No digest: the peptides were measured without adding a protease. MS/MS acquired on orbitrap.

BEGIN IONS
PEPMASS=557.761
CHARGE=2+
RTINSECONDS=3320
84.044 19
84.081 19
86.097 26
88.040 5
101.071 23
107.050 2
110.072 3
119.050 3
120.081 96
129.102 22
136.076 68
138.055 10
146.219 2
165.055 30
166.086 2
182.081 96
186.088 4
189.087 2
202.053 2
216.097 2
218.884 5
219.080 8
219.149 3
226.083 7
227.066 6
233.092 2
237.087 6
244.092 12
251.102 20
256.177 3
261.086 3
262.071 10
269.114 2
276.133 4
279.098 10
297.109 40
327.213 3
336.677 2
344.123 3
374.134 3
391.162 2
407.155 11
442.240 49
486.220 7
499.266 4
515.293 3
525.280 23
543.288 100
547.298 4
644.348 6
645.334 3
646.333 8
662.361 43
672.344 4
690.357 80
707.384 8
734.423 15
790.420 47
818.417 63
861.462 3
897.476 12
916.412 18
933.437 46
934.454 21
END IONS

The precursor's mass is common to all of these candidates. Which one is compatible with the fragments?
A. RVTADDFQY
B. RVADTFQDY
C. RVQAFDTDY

Chosen: B (RVADTFQDY). The number of matched b and y ions is 4 for A, 9 for B and 5 for C.

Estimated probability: 0.99
Interpreted peaks: 84.044 -> imm(Q-NH3), 88.040 -> imm(D), 101.071 -> imm(Q), 120.081 -> imm(F), 136.076 -> imm(Y), 182.081 -> y1, 216.097 -> int QD-CO, 244.092 -> int QD, 256.177 -> b2, 276.133 -> int FQ, 279.098 -> y2-H2O, 297.109 -> y2, 327.213 -> b3, 336.677 -> b6-H2O^2+, 391.162 -> int FQD, 407.155 -> y3-H2O, 442.240 -> b4, 515.293 -> a5, 525.280 -> b5-H2O, 543.288 -> b5, 662.361 -> a6, 672.344 -> b6-H2O, 690.357 -> b6, 790.420 -> a7, 818.417 -> b7, 916.412 -> b8-NH3, 933.437 -> b8